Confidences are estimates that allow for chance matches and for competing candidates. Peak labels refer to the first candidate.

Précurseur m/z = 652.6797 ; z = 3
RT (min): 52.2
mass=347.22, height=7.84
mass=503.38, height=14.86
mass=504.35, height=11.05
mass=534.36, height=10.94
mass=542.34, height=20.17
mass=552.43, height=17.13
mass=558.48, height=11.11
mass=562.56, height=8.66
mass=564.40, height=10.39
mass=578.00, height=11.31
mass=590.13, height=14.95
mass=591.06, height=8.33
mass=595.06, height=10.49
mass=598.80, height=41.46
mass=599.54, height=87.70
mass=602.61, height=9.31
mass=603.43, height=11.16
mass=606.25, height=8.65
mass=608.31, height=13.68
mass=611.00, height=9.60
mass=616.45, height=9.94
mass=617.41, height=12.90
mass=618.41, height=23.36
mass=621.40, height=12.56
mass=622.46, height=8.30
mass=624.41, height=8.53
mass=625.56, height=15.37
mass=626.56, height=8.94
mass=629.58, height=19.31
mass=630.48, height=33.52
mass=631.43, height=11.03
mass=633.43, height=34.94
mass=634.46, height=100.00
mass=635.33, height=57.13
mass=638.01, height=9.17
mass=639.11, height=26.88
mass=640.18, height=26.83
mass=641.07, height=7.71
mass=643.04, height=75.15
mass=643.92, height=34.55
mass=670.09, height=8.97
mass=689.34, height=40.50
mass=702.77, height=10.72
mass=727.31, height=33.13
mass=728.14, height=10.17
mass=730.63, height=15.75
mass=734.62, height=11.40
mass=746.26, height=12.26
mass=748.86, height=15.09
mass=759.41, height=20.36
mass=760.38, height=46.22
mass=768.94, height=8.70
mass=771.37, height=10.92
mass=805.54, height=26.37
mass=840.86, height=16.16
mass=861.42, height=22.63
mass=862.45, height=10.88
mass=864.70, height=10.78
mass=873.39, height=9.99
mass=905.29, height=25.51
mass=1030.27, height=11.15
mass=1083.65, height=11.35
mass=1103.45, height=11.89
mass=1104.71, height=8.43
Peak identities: y3 = 347.22, y5 = 503.38, y6 = 618.41, y7 = 689.34, y8 = 760.38, y9 = 873.39, b10 = 1083.65, b10 2+ = 542.34, b11 2+ = 598.80, b12 2+ = 634.46, b13 2+ = 670.09, b14 2+ = 727.31, b16 2+ = 805.54, b17 2+ = 840.86
Top hit: VQKLDEDAALLAADGVAEK (prob. 99%)
Modifications: none | Formula: C84H142N22O31 | Monoisotopic mass: 1955.0211 Da | Bond coverage: 7 of 18 | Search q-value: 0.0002 | Neutral mass: 1955.017 Da

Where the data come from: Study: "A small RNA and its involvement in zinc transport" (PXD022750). Origin (species): Haloferax volcanii. Experimental condition: strain: H66; genotype: wild type; material: cells; extract: cytosolic fraction; medium: Hv-Ca medium with uracil; time: exponential phase (OD650 0.6-0.74). The digestion used trypsin. The peptide ions were fragmented by CID; the mass spectrometer was LTQ Orbitrap Velos. Fragment m/z values are accurate only to about 0.5.